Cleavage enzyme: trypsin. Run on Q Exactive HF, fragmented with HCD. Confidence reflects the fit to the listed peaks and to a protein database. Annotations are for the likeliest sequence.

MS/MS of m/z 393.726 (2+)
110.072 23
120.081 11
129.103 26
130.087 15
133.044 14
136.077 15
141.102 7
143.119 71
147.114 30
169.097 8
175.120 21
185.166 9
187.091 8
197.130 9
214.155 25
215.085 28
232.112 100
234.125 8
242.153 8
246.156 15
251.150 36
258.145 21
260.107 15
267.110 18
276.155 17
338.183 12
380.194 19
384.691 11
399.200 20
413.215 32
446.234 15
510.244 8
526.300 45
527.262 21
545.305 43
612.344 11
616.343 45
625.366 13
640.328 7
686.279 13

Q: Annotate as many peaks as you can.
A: 175.120 is y1; 246.156 is y2; 446.234 is y4; 545.305 is y5; 616.343 is y6; 242.153 is b2; 612.344 is b6; 143.119 is a1; 214.155 is a2

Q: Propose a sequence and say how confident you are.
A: {"[Carbamidomethyl]-IAVAEAR": "high, 85%", "none of these": "very low, 15%"}

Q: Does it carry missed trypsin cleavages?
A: No missed cleavages.

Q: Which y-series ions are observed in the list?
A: y1, y2, y4, y5 and y6.

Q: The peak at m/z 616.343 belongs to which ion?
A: Ion: y6. m/z: 616.343. Corresponds to the last 6 residues (AVAEAR), charge 1+.